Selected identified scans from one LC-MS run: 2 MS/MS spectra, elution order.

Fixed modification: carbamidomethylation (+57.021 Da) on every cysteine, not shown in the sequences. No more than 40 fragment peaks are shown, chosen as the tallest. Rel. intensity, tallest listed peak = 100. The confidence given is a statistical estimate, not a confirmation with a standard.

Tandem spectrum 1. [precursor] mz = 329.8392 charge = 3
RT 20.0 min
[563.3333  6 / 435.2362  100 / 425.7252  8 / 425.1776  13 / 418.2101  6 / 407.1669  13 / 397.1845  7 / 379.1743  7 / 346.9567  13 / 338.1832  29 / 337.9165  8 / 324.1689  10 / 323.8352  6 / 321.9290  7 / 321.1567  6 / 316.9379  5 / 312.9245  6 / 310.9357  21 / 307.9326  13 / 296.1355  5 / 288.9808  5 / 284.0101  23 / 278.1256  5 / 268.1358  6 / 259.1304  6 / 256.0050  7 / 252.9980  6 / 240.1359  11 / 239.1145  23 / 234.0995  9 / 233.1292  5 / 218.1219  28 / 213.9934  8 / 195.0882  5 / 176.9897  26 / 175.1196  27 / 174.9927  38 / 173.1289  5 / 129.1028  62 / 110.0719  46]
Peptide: HTGEKPYR (0.99)
Backbone bonds with an ion: 7 of 7
Neutral mass: 986.496 Da
Fragment assignments:
| m/z | ion |
|---|---|
| 175.12 | y1 |
| 338.18 | y2 |
| 435.24 | y3 |
| 218.12 | y3++ |
| 563.33 | y4 |
| 425.73 | y7++ |
| 239.11 | b2 |
| 296.14 | b3 |
| 425.18 | b4 |
| 321.16 | y2-NH3 |
| 418.21 | y3-NH3 |
| 278.13 | b3-H2O |
| 407.17 | b4-H2O |
| 397.18 | a4 |
| 323.84 | precursor-H2O+++ |
| 110.07 | H immonium |

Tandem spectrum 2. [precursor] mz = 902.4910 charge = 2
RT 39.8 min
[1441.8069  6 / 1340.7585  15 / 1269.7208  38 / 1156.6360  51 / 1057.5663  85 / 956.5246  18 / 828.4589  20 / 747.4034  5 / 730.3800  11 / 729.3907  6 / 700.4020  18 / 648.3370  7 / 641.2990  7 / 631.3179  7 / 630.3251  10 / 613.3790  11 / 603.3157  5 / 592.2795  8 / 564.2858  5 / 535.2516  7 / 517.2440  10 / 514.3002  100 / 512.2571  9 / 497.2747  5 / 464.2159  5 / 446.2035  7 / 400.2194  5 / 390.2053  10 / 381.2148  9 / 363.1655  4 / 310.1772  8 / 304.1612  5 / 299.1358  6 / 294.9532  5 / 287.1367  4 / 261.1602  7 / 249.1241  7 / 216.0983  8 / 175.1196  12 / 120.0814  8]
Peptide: FTNTALVTQQSVPIER (0.99)
Backbone bonds with an ion: 12 of 15
Neutral mass: 1802.967 Da
Fragment assignments:
| m/z | ion |
|---|---|
| 175.12 | y1 |
| 304.16 | y2 |
| 514.30 | y4 |
| 700.40 | y6 |
| 828.46 | y7 |
| 956.52 | y8 |
| 1057.57 | y9 |
| 1156.64 | y10 |
| 1269.72 | y11 |
| 1340.76 | y12 |
| 1441.81 | y13 |
| 249.12 | b2 |
| 363.17 | b3 |
| 464.22 | b4 |
| 535.25 | b5 |
| 648.34 | b6 |
| 747.40 | b7 |
| 287.14 | y2-NH3 |
| 400.22 | y3-NH3 |
| 497.27 | y4-NH3 |
| 446.20 | b4-H2O |
| 517.24 | b5-H2O |
| 630.33 | b6-H2O |
| 729.39 | b7-H2O |
| 730.38 | b7-NH3 |
| 216.10 | internal TN |
| 120.08 | F immonium |

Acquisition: Source species: Homo sapiens. Fragmentation technique: HCD.